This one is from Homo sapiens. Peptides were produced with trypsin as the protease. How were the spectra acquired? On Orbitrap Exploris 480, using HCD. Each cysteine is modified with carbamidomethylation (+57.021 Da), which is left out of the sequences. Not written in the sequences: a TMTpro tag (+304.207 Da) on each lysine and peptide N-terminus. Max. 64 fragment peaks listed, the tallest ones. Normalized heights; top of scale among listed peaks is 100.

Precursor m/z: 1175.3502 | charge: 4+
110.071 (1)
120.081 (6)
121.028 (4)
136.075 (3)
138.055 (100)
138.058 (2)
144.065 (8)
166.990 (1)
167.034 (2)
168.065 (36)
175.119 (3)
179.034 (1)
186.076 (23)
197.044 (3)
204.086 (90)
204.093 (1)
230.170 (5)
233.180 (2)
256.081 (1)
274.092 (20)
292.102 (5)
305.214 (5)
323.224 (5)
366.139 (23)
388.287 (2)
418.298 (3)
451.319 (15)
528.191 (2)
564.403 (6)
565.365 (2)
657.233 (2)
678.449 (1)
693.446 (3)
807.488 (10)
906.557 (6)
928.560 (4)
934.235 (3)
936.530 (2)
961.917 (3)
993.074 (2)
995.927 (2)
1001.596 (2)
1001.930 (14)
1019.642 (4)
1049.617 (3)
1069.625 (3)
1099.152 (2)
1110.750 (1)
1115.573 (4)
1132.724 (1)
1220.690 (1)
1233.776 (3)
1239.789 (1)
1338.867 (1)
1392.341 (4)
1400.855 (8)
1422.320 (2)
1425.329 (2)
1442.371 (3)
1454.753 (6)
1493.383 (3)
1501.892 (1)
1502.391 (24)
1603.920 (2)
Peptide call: IFLKEVNDTLLVNELK, glycosylated (about 1898 Da of glycan, composition uncertain)
ID confidence: 90%
Ion assignments: 451.319 -> y1 | 564.403 -> y2 | 693.446 -> y3 | 807.488 -> y4 | 906.557 -> y5 | 1019.642 -> y6 | 1132.724 -> y7 | 1233.776 -> y8 | 418.298 -> b1 | 565.365 -> b2 | 678.449 -> b3 | 1110.750 -> b4 | 1239.789 -> b5 | 1338.867 -> b6 | 138.055 -> HexNAc fragment oxonium | 144.065 -> HexNAc fragment oxonium | 168.065 -> HexNAc-2H2O oxonium | 186.076 -> HexNAc-H2O oxonium | 204.086 -> HexNAc oxonium | 274.092 -> NeuAc-H2O oxonium | 292.102 -> NeuAc oxonium | 366.139 -> HexHexNAc oxonium | 528.191 -> Hex2HexNAc oxonium | 657.233 -> HexHexNAcNeuAc oxonium | 934.235 -> Y0 3+ | 1001.930 -> Y1 3+ | 1069.625 -> Y2 3+ | 1400.855 -> Y0 2+ | 1502.391 -> Y1 2+ | 1603.920 -> Y2 2+ | 120.081 -> imm(F) | 305.214 -> cleaved tag